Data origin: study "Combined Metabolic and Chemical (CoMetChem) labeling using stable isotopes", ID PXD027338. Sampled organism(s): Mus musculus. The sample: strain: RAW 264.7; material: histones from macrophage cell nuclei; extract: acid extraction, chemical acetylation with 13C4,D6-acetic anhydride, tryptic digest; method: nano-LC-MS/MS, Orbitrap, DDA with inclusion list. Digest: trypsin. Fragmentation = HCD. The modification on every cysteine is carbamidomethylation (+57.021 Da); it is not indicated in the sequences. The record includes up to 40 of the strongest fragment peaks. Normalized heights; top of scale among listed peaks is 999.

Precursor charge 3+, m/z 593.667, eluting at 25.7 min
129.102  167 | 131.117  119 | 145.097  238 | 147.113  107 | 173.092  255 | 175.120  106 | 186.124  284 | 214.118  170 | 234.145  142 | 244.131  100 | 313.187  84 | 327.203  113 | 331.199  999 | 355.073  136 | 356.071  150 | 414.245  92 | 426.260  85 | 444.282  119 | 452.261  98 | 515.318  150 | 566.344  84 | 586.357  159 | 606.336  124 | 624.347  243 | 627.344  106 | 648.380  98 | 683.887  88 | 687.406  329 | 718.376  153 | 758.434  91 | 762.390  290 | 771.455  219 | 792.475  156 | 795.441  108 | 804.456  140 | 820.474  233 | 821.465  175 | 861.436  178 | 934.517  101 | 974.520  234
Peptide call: ATPRPTPVNSATAALPSK 99%
PTMs: none; Chemical formula: C77H131N23O25; Theoretical neutral mass: 1777.9686 Da; Intensity explained: 65%; Bonds covered: 12 of 17; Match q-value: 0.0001; From protein: Treacle protein (Tcof1, O08784); Order not fixed by the main ion series: A1-T2, P3-T6, P7-V8
Peak assignments:
* 147.113 = y1
* 234.145 = y2
* 331.199 = y3
* 444.282 = y4
* 515.318 = y5
* 586.357 = y6
* 687.406 = y7
* 758.434 = y8
* 173.092 = b2
* 624.347 = b6
* 820.474 = b8
* 934.517 = b9
* 129.102 = y1-H2O
* 313.187 = y3-H2O
* 795.441 = y16-NH3²⁺
* 606.336 = b6-H2O
* 145.097 = a2
* 792.475 = a8
* 186.124 = VN-CO internal
* 214.118 = VN internal
* 244.131 = ATA internal
* 452.261 = TPRP internal
* 648.380 = PRPTPV internal